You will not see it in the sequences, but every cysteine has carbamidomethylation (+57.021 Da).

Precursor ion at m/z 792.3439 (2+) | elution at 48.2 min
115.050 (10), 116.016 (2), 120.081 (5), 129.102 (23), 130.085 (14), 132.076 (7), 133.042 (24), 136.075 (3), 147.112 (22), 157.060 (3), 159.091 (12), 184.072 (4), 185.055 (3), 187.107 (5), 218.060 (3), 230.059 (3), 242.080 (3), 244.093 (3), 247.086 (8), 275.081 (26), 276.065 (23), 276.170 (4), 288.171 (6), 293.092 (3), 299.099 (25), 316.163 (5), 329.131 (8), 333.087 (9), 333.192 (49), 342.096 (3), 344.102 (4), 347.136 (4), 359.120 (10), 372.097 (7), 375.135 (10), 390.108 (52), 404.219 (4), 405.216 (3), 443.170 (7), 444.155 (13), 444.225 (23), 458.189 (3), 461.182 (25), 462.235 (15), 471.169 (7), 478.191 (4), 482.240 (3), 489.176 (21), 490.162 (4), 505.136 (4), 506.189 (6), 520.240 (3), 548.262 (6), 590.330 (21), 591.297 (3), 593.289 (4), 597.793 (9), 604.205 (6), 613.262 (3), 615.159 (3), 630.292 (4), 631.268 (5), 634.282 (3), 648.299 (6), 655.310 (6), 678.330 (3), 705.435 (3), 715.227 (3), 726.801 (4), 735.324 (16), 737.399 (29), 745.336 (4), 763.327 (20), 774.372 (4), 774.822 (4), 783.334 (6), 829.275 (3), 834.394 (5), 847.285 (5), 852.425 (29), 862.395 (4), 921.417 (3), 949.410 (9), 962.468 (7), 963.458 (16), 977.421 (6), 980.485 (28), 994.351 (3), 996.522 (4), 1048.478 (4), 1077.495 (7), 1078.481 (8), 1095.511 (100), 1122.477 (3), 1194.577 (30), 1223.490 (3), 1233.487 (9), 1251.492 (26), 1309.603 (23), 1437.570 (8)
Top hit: GGCDVDQDFKEWK
Match confidence: confident
Mods: only the fixed ones; Chemical formula: C68H98N18O24S; Precursor mass error: +0.7 ppm; Share of listed intensity explained: 79%; Protein match: Outer envelope pore protein 21, chloroplastic (OEP21, Q9SM57); Location: 107-119; Measured neutral mass: 1582.673 Da
Annotated peaks:
m/z 115.050: b2+
m/z 120.081: imm. F
m/z 129.102: y1-H2O+
m/z 130.085: y1-NH3+
m/z 133.042: imm. C(cam)
m/z 147.112: y1+
m/z 159.091: imm. W
m/z 218.060: int(GC)
m/z 244.093: int(DQ)
m/z 247.086: a3+
m/z 275.081: b3+
m/z 276.065: int(CD)
m/z 276.170: int(FK)
m/z 316.163: y2-NH3+
m/z 333.087: int(GCD)
m/z 333.192: y2+
m/z 359.120: int(DQD)
m/z 372.097: b4-H2O+
m/z 375.135: int(CDV)
m/z 390.108: b4+
m/z 405.216: int(FKE)
m/z 444.225: y3-H2O+
m/z 458.189: int(DVDQ)
m/z 461.182: a5+
m/z 462.235: y3+
m/z 471.169: b5-H2O+
m/z 482.240: y7-NH3++
m/z 489.176: b5+
m/z 490.162: int(CDVD)
m/z 506.189: int(DQDF)
m/z 520.240: int(DFKE)
m/z 548.262: y8++
m/z 590.330: y4+
m/z 591.297: int(FKEW)
m/z 597.793: y9++
m/z 604.205: b6+
m/z 655.310: y10++
m/z 715.227: b7-NH3+
m/z 726.801: y11-NH3++
m/z 735.324: y11++
m/z 737.399: y5+
m/z 783.334: prec-H2O++
m/z 829.275: b8-H2O+
m/z 847.285: b8+
m/z 852.425: y6+
m/z 962.468: y7-H2O+
m/z 963.458: y7-NH3+
m/z 980.485: y7+
m/z 994.351: b9+
m/z 1077.495: y8-H2O+
m/z 1078.481: y8-NH3+
m/z 1095.511: y8+
m/z 1194.577: y9+
m/z 1233.487: b11-H2O+
m/z 1251.492: b11+
m/z 1309.603: y10+
m/z 1437.570: b12+

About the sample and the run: Origin (species): Lathyrus oleraceus. Conditions of this sample: material: chloroplast membrane fraction; extract: sucrose gradient membrane fraction, in-gel tryptic digest. Cleavage enzyme: trypsin. MS instrument: Orbitrap Eclipse.